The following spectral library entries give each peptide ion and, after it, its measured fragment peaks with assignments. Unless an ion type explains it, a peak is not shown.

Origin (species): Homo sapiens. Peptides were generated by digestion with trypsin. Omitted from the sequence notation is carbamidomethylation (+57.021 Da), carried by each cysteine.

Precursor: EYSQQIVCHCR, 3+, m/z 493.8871
158.093 9 y1-NH3
175.119 63 y1
265.119 54 a2
316.624 24 y4 2+
335.151 19 y2
344.158 13 internal SQQ
366.160 28 y5 2+
472.206 33 y3
594.276 13 y9 2+
632.235 79 y4
731.307 97 y5
844.386 41 y6
955.427 100 y7-NH3
972.455 27 y7
1083.485 45 y8-NH3
Reliability: 99%

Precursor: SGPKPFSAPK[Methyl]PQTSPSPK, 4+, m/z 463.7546
145.061 28 b2
147.113 45 y1
155.082 6 internal GP
159.076 6 internal SA
207.113 12 internal FS-CO
226.155 42 y2-H2O
235.108 7 internal FS
240.171 24 internal PK[Methyl]
244.165 51 y2
283.177 6 internal GPK
331.197 6 y3
410.238 6 y4-H2O
428.252 19 y4
515.284 7 y5
557.308 8 internal PKPFS
614.335 20 b6
616.327 8 y6
683.348 36 b7-H2O
701.362 26 b7
823.437 6 y8-H2O
841.442 100 y8
983.551 11 y9
1062.588 7 y10-H2O
1080.606 97 y10
1151.643 20 y11
1238.676 38 y12
1319.713 7 b13-H2O
1464.785 11 y14-H2O
1482.798 61 y14
1764.965 9 y17
Reliability: 90%

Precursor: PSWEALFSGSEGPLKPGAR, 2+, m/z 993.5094
157.096 2 a2
159.091 12 immonium W
175.119 4 y1
185.092 5 b2
274.119 2 internal SW
303.176 1 y3
314.171 1 internal EAL
316.129 3 internal WE
343.175 2 a3
353.160 8 b3-H2O
371.171 7 b3
383.204 2 y4-NH3
387.166 6 internal WEA
400.230 49 y4
403.161 2 internal SWE
472.217 4 a4
474.197 3 internal SWEA
482.202 6 b4-H2O
500.213 17 b4
528.326 6 y5
543.255 5 a5
553.240 7 b5-H2O
571.250 26 b5
651.846 1 y13 2+
656.339 9 a6
666.324 5 b6-H2O
684.334 15 b6
738.465 7 y7
795.484 23 y8
803.405 4 a7
813.391 2 b7-H2O
831.401 6 b7
900.424 1 b8-H2O
901.460 6 y17 2+
918.434 2 b8
924.524 6 y9
1011.557 9 y10
1068.578 33 y11
1155.610 65 y12
1191.532 2 b11
1248.550 2 b12
1284.664 4 y13-H2O
1302.679 82 y13
1397.740 3 y14-H2O
1415.762 37 y14
1486.800 36 y15
1586.784 8 b15
1615.843 15 y16
1888.955 8 y18
1986.008 100 p
Reliability: 99%